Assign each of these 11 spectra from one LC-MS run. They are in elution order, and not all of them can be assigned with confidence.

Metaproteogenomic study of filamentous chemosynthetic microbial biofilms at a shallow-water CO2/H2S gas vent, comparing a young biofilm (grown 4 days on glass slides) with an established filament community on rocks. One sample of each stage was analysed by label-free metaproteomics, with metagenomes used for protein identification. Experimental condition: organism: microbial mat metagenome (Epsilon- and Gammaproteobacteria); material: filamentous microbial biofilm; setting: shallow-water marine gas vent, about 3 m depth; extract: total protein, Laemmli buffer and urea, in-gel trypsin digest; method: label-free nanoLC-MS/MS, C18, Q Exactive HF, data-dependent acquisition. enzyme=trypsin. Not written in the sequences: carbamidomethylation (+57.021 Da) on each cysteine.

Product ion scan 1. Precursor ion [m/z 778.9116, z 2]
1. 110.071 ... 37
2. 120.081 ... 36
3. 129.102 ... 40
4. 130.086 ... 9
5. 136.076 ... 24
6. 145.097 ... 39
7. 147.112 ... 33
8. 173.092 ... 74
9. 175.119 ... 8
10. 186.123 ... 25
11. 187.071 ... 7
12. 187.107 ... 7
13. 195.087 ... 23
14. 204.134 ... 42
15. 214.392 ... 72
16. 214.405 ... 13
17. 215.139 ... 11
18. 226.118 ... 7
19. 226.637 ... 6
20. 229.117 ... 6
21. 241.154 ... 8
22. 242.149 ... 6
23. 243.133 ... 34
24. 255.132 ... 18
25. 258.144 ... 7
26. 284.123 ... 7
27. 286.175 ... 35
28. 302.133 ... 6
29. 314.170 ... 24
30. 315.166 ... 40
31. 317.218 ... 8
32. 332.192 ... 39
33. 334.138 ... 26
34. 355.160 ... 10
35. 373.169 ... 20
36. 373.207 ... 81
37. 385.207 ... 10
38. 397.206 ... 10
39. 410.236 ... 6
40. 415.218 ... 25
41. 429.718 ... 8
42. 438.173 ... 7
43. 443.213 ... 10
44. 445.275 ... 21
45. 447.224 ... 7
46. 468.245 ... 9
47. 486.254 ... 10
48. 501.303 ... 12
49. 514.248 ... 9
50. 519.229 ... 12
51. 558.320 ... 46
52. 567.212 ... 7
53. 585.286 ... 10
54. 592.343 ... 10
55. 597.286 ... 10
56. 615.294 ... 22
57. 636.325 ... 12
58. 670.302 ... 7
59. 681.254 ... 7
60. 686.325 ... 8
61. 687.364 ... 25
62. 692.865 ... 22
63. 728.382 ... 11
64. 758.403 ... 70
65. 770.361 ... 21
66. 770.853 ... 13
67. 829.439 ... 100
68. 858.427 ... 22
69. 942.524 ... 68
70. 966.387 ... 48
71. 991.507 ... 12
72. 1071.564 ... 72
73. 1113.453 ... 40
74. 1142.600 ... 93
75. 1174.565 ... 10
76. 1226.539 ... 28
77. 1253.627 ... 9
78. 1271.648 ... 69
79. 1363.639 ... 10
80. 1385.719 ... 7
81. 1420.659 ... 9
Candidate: unknown
Neutral mass: 1555.809 Da

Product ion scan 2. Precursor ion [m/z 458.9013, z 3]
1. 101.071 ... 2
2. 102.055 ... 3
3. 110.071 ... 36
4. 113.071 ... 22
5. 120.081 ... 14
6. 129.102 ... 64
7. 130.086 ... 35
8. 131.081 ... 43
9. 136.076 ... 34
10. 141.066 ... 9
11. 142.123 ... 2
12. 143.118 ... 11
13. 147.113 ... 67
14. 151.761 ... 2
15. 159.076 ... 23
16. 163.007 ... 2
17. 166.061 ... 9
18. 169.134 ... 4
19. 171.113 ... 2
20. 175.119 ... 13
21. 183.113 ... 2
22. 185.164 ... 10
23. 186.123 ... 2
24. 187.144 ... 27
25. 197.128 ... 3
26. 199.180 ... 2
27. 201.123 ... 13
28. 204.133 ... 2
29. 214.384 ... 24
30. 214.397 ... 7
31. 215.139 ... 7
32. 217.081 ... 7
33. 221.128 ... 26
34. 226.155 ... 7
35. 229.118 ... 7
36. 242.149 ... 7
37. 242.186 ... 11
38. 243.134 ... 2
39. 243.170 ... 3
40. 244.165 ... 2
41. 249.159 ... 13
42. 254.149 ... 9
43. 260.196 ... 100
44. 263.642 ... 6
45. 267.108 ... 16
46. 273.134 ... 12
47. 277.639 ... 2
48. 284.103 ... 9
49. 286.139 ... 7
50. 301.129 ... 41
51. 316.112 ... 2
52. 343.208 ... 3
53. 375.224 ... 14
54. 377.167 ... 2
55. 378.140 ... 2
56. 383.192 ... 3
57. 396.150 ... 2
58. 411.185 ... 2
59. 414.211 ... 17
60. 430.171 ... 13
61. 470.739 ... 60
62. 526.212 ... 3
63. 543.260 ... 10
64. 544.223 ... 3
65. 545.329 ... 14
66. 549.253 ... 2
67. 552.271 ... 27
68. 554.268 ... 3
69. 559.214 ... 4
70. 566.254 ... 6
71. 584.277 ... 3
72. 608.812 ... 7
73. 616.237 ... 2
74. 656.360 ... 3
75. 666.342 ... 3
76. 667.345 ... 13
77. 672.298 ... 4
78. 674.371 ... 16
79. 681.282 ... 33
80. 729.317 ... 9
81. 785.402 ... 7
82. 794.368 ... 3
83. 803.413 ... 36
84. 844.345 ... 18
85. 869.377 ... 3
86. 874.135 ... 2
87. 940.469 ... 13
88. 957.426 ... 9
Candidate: unknown
Neutral mass: 1373.682 Da

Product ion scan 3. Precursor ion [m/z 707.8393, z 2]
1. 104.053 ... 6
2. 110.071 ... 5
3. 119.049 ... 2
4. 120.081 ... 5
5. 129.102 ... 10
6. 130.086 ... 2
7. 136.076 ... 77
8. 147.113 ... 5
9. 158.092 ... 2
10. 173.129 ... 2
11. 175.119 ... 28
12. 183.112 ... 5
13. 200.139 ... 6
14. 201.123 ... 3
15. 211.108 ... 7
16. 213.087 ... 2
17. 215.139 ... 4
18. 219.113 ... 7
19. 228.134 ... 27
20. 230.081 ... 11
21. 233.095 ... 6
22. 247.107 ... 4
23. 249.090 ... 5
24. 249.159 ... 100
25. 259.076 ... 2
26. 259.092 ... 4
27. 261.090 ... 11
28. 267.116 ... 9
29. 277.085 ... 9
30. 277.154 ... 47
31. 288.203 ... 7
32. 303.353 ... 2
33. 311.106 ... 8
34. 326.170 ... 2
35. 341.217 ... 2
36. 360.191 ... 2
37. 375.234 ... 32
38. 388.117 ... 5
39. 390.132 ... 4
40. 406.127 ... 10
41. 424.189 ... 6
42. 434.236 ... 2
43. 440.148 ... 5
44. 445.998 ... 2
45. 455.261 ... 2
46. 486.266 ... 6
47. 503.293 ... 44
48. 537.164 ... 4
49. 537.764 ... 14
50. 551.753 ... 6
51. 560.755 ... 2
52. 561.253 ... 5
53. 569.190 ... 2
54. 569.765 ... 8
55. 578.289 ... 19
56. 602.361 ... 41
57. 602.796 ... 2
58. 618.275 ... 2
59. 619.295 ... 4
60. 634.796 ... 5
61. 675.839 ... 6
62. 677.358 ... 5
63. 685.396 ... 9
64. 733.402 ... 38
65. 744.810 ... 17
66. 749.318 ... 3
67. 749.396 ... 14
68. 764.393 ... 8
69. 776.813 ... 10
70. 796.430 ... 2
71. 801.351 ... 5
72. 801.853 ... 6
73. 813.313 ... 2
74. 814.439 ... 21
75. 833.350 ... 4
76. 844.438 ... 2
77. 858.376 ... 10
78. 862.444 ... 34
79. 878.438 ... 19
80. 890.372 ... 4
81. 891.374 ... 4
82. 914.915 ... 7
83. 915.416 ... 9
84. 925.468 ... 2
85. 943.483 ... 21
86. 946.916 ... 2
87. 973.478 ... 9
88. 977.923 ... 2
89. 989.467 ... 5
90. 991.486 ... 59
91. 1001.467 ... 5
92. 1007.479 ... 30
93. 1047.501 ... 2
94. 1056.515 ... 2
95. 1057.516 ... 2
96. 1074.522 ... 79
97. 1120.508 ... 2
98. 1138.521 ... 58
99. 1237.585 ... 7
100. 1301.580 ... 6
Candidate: no confident match
Neutral mass: 1413.664 Da

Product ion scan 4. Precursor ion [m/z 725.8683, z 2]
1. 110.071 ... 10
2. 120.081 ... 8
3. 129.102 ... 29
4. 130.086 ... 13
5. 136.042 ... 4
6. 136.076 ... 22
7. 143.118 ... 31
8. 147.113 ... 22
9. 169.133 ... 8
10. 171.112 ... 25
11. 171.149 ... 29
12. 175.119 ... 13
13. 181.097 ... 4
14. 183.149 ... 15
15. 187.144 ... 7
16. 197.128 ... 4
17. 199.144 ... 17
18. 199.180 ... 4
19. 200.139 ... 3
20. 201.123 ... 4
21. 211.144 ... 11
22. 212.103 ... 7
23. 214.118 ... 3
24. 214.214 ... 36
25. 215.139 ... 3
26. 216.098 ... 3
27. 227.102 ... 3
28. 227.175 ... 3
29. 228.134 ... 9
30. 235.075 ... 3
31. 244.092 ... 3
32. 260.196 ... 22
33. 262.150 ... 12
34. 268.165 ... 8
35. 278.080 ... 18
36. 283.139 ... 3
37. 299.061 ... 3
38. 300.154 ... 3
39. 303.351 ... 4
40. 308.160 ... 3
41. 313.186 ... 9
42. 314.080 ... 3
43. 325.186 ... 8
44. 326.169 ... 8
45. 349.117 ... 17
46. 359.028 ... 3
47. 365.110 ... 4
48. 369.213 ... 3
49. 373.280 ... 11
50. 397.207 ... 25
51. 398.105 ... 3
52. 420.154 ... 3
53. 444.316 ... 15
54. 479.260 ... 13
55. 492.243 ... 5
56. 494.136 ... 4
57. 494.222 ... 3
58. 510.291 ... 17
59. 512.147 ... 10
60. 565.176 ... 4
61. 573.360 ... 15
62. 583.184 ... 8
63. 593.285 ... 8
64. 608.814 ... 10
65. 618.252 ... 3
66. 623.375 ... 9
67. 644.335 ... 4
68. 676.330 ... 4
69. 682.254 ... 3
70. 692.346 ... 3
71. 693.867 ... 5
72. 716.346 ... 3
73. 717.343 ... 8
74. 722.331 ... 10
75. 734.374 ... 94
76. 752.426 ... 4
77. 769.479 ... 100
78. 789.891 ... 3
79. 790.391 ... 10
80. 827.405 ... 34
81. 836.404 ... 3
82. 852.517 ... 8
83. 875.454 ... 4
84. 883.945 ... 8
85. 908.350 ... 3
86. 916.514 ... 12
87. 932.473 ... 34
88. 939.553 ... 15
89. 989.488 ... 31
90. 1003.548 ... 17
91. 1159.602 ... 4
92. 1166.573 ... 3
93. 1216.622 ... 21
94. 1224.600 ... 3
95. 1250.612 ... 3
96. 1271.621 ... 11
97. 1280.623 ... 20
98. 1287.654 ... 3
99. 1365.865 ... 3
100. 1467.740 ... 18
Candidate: VAGGM[+31.9898]SM[+15.9949]PVEAILK
Assignment confidence: 0.90
Lower-ranked matches: none
Mods: dioxidation on M5 and oxidation on M7 | Molecular formula: C61H107N15O21S2 | Share of listed intensity explained: 45% | Neutral mass: 1449.722 Da
Marked peaks: 147.113 -> y1, 260.196 -> y2, 373.280 -> y3, 444.316 -> y4, 573.360 -> y5, 769.479 -> y7, 916.514 -> y8, 1003.548 -> y9, 1166.573 -> y10, 1280.623 -> y12, 676.330 -> y13 2+, 171.112 -> b2, 228.134 -> b3, 682.254 -> b7, 129.102 -> y1-H2O, 130.086 -> y1-NH3, 852.517 -> y8-CH4SO, 939.553 -> y9-CH4SO, 1159.602 -> y11-CH4SO, 1216.622 -> y12-CH4SO, 1287.654 -> y13-CH4SO, 644.335 -> y13-CH4SO 2+, 618.252 -> b7-CH4SO, 143.118 -> a2, 200.139 -> a3, 693.867 -> precursor-CH4SO 2+, 278.080 -> GGM[+31.9898] internal, 300.154 -> VEA internal, 308.160 -> PVE-H2O internal, 326.169 -> PVE internal, 349.117 -> AGGM[+31.9898] internal, 365.110 -> GGM[+31.9898]S internal, 397.207 -> PVEA internal, 398.105 -> M[+31.9898]SM[+15.9949] internal, 510.291 -> PVEAI internal, 623.375 -> PVEAIL internal

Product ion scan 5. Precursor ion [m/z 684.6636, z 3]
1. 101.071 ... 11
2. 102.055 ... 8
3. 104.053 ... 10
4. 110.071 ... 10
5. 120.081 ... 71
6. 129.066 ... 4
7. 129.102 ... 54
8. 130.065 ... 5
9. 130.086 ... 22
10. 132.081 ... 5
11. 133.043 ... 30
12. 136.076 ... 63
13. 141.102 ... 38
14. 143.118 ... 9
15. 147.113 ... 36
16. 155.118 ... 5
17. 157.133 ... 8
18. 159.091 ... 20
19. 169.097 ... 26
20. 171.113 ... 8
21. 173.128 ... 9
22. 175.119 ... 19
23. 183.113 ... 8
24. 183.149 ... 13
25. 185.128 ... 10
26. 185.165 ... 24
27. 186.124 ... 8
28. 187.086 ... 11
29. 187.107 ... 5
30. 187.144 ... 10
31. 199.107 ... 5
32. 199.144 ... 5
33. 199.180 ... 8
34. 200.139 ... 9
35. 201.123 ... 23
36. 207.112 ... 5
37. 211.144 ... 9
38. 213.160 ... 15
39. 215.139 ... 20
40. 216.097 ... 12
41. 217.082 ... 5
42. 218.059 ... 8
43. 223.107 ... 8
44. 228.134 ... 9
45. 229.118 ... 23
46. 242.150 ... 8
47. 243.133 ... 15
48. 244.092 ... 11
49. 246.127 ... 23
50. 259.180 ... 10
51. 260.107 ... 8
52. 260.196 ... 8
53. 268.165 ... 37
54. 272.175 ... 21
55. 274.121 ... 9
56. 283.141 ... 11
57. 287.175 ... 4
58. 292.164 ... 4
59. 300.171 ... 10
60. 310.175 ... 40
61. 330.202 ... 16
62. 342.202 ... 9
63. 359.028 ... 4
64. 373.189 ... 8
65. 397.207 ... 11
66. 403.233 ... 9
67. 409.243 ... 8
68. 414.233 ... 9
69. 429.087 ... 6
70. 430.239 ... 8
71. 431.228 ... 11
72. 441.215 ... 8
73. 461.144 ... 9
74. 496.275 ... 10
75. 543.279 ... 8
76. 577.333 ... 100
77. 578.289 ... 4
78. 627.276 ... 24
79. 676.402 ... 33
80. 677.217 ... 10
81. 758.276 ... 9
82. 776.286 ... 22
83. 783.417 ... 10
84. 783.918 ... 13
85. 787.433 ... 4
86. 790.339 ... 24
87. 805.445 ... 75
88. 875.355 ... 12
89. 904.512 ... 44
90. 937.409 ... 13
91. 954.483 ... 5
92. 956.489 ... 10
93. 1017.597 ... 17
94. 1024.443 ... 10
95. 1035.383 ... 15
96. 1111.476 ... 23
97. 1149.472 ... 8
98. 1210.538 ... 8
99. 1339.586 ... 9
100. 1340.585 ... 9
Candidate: GCN[+0.9840]QSEVVCLVEVPAVYK
Assignment confidence: 0.65
Lower-ranked matches: GCNQ[+0.9840]SEVVCLVEVPAVYK [0.35]
The fragments leave the site open.
Neutral mass: 2050.969 Da
Marked peaks under the best match: 147.113 -> y1, 310.175 -> y2, 409.243 -> y3, 577.333 -> y5, 676.402 -> y6, 805.445 -> y7, 904.512 -> y8, 1017.597 -> y9, 218.059 -> b2, 461.144 -> b4, 677.217 -> b6, 776.286 -> b7, 875.355 -> b8, 1035.383 -> b9, 129.102 -> y1-H2O, 130.086 -> y1-NH3, 292.164 -> y2-H2O, 787.433 -> y7-H2O, 758.276 -> b7-H2O, 268.165 -> VPA internal, 342.202 -> LVE internal, 373.189 -> VCL internal, 397.207 -> EVPA internal, 431.228 -> PAVY internal, 101.071 -> imm(Q), 102.055 -> imm(E), 133.043 -> imm(C(cam)), 136.076 -> imm(Y)

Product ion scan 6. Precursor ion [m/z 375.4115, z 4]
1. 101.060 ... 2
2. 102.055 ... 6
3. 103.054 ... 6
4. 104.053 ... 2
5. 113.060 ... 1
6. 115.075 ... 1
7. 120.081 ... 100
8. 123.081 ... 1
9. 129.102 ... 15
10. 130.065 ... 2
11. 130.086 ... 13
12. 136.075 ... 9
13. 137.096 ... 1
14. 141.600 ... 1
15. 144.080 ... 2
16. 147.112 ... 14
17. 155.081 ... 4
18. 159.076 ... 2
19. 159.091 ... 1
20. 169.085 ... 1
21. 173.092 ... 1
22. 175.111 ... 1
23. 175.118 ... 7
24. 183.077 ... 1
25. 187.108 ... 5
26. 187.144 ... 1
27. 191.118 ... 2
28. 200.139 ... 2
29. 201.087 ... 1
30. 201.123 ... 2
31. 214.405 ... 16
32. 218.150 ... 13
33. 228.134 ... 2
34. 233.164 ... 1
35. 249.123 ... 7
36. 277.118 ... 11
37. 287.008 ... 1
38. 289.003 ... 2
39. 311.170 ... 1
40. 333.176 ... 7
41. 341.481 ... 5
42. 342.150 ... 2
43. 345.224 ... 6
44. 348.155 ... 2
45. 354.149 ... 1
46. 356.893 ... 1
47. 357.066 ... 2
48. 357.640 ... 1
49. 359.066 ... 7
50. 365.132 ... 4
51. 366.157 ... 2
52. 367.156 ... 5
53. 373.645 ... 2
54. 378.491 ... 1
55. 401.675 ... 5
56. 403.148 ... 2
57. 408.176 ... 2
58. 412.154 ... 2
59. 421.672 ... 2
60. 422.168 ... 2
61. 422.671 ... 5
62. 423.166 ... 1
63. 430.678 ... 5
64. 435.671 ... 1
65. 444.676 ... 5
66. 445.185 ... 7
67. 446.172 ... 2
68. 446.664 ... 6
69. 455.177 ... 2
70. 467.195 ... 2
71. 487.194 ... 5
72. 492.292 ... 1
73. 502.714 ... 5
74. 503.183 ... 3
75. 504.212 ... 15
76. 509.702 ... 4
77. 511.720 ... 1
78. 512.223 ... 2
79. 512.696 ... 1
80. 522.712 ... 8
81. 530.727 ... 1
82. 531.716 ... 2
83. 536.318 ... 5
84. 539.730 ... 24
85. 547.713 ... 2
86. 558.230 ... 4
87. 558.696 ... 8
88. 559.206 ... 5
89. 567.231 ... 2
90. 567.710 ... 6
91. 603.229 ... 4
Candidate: FEAELYPFMDAK plus a calcium ion in place of two protons (+37.947 Da), site not determined
Assignment confidence: 0.90
Lower-ranked matches: none
Neutral mass: 1497.617 Da
Marked peaks: 147.112 -> y1, 218.150 -> y2, 373.645 -> y6 2+, 455.177 -> y7 2+, 511.720 -> y8 2+, 277.118 -> b2, 348.155 -> b3, 129.102 -> y1-H2O, 130.086 -> y1-NH3, 200.139 -> y2-H2O, 201.123 -> y2-NH3, 365.132 -> y6-NH3 2+, 446.172 -> y7-H2O 2+, 446.664 -> y7-NH3 2+, 502.714 -> y8-H2O 2+, 567.231 -> y9-H2O 2+, 249.123 -> a2, 173.092 -> EA-CO internal, 183.077 -> EA-H2O internal, 201.087 -> EA internal, 102.055 -> imm(E), 104.053 -> imm(M), 120.081 -> imm(F), 136.075 -> imm(Y)

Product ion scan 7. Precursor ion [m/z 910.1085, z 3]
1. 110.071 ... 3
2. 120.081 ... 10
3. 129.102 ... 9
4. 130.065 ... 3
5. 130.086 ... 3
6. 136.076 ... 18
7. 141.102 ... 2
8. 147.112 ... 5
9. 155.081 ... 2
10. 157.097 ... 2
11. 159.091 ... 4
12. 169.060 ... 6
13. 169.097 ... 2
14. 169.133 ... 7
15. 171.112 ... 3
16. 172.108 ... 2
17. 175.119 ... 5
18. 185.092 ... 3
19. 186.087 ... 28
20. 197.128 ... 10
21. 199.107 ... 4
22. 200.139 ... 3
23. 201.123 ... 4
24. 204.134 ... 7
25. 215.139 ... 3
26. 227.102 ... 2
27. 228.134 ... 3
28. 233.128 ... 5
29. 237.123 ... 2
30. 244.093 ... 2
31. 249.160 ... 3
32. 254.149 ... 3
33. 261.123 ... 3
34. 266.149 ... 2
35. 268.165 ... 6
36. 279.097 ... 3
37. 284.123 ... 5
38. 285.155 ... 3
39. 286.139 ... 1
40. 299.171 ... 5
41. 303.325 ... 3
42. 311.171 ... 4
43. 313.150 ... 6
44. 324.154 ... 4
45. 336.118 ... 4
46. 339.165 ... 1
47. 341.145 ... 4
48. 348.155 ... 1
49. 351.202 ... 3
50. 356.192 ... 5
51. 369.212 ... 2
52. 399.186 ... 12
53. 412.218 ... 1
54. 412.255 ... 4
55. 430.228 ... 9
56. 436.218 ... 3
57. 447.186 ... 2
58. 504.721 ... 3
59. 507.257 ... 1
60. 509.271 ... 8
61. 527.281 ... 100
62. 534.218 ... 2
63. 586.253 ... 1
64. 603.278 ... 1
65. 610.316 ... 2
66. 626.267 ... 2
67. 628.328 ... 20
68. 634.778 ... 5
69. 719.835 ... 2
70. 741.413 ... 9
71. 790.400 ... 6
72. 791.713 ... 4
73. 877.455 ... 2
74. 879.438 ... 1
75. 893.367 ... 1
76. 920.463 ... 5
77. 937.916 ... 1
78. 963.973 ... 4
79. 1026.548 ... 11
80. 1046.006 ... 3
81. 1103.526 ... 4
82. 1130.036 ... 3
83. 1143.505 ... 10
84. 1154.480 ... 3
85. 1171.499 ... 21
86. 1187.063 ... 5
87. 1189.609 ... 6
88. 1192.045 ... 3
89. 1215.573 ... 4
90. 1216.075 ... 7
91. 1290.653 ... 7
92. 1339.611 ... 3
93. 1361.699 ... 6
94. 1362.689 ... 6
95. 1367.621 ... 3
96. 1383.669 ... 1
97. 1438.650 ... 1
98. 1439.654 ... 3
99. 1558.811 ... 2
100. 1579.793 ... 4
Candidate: not identified
Neutral mass: 2727.304 Da

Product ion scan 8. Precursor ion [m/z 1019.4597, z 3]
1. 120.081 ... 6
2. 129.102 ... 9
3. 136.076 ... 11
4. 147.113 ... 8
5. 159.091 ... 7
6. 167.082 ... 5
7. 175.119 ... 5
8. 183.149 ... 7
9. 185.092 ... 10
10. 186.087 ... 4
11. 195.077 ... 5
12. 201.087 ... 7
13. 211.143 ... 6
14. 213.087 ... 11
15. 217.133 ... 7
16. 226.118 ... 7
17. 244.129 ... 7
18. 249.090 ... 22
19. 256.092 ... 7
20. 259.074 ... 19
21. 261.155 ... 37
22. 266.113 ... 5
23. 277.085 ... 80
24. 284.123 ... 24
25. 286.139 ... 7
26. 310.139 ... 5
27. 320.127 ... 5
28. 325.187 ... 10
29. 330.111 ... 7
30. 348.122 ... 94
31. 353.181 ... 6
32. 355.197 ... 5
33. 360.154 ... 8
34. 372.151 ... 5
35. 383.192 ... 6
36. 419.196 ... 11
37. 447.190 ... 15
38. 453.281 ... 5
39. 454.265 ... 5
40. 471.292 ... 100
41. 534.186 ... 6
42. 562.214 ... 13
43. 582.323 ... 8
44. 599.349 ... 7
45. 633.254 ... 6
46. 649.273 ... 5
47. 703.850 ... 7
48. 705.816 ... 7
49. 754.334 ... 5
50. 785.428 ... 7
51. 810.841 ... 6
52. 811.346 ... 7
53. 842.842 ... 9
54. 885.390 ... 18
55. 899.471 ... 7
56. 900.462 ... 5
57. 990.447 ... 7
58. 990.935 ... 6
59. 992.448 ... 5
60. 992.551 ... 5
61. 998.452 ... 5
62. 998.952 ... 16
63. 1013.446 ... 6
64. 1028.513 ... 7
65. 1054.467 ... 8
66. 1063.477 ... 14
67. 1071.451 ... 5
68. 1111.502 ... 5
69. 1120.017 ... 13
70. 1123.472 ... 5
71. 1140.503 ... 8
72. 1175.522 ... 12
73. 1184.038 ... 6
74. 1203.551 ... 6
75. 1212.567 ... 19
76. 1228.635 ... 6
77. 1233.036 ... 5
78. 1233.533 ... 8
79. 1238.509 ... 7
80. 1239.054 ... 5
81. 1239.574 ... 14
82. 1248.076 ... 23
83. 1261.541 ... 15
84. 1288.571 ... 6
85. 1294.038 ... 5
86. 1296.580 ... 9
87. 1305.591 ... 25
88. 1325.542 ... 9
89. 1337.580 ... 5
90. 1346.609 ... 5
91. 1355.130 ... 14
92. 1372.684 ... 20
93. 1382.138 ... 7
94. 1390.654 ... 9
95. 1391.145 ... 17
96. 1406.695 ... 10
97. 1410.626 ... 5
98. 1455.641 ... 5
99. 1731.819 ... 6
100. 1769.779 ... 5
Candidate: no peptide assigned
Neutral mass: 3055.357 Da

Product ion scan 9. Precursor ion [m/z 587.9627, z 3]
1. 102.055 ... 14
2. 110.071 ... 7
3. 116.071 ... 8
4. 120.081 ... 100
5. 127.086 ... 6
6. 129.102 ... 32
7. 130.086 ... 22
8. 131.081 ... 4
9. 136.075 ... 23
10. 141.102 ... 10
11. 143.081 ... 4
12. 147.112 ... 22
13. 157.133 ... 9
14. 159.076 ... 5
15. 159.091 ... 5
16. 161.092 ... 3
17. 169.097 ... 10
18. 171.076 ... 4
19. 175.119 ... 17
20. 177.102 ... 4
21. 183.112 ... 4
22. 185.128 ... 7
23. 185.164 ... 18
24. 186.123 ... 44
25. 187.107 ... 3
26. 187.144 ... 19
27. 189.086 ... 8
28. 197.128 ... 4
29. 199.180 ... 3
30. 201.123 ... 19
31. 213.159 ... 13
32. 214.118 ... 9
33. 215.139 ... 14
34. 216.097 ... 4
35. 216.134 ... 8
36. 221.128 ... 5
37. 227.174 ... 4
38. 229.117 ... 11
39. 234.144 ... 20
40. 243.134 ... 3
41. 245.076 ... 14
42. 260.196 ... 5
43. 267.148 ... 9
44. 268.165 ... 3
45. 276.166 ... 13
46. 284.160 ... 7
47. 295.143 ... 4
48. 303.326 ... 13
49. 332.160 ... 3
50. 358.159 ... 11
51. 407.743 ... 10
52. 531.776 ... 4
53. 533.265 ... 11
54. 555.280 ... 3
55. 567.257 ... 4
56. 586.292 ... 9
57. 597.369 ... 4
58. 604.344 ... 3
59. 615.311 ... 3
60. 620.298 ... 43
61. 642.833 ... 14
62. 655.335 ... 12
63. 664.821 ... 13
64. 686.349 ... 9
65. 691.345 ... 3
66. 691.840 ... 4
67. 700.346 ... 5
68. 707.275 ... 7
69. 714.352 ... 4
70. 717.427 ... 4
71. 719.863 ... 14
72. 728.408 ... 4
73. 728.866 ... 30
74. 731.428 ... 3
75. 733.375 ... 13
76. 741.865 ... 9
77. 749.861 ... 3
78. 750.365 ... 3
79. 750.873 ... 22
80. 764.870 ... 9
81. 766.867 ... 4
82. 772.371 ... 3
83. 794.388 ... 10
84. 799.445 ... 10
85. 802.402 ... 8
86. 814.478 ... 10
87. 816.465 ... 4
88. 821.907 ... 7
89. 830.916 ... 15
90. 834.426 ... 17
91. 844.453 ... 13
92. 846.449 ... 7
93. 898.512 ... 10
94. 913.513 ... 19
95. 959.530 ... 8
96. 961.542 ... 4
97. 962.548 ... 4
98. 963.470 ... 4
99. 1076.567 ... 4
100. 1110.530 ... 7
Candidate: TGFFSLPNALILSESK and a calcium ion in place of two protons (+37.947 Da), position not fixed by the fragments
Assignment confidence: 0.40
Lower-ranked matches: none
Neutral mass: 1760.866 Da
Marked peaks: 147.112 -> y1, 234.144 -> y2, 555.280 -> y10 2+, 655.335 -> y12 2+, 728.866 -> y13 2+, 802.402 -> y14 2+, 830.916 -> y15 2+, 159.076 -> b2, 129.102 -> y1-H2O, 130.086 -> y1-NH3, 216.134 -> y2-H2O, 719.863 -> y13-H2O 2+, 821.907 -> y15-H2O 2+, 131.081 -> a2, 120.081 -> imm(F)

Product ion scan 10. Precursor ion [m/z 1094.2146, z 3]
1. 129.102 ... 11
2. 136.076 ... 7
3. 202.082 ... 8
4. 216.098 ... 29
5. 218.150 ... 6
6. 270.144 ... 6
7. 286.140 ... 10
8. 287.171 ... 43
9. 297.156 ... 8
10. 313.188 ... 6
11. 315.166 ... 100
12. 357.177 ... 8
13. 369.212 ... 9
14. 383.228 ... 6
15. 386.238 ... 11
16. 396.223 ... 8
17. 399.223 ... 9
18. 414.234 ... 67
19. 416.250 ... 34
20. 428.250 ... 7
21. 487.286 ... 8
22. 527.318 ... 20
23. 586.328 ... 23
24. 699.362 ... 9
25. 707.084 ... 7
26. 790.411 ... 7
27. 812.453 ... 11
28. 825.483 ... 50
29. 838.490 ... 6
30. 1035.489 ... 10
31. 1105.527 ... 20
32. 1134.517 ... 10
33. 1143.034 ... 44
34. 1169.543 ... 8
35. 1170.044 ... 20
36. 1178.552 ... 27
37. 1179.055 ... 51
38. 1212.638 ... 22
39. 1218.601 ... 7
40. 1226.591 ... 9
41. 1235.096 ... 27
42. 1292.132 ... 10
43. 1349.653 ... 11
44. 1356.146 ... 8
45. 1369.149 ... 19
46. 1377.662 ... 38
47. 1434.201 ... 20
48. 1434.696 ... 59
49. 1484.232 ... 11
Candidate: TGGVVIGDIIAPIFFNTAEDGGCIPIQAPTAK, carrying a potassium ion in place of a proton (+37.956 Da) at an undetermined site
Assignment confidence: 0.40
Lower-ranked matches: none
Neutral mass: 3279.622 Da
Marked peaks: 218.150 -> y2, 416.250 -> y4, 487.286 -> y5, 825.483 -> y8, 1212.638 -> y12, 1143.034 -> y21 2+, 1178.552 -> y22 2+, 1235.096 -> y23 2+, 1377.662 -> y26 2+, 1434.201 -> y27 2+, 216.098 -> b3, 315.166 -> b4, 414.234 -> b5, 527.318 -> b6, 699.362 -> b8, 812.453 -> b9, 129.102 -> y1-H2O, 399.223 -> y4-NH3, 1134.517 -> y21-NH3 2+, 1169.543 -> y22-H2O 2+, 1170.044 -> y22-NH3 2+, 1226.591 -> y23-NH3 2+, 1369.149 -> y26-NH3 2+, 297.156 -> b4-H2O, 396.223 -> b5-H2O, 287.171 -> a4, 386.238 -> a5, 270.144 -> APT internal, 286.140 -> IGD internal, 313.188 -> IQA internal, 1179.055 -> y22 2+ iso1, 1434.696 -> y27 2+ iso1

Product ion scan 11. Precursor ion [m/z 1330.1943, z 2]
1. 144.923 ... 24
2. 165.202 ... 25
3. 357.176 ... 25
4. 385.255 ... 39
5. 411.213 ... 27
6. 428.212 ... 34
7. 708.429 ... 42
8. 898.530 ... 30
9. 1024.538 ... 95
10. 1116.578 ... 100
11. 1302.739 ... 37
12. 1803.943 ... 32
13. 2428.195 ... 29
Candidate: DLGAAPSPFN[+0.9840]SWLYIQGLETLPLR
Assignment confidence: 0.85
Lower-ranked matches: none
Mods: deamidation on N10 | Molecular formula: C124H187N29O36 | Share of listed intensity explained: 73% | Neutral mass: 2658.374 Da
Marked peaks: 385.255 -> y3, 898.530 -> y8, 1302.739 -> y11, 1803.943 -> y15, 1024.538 -> y17 2+, 1116.578 -> y19 2+, 357.176 -> b4, 428.212 -> b5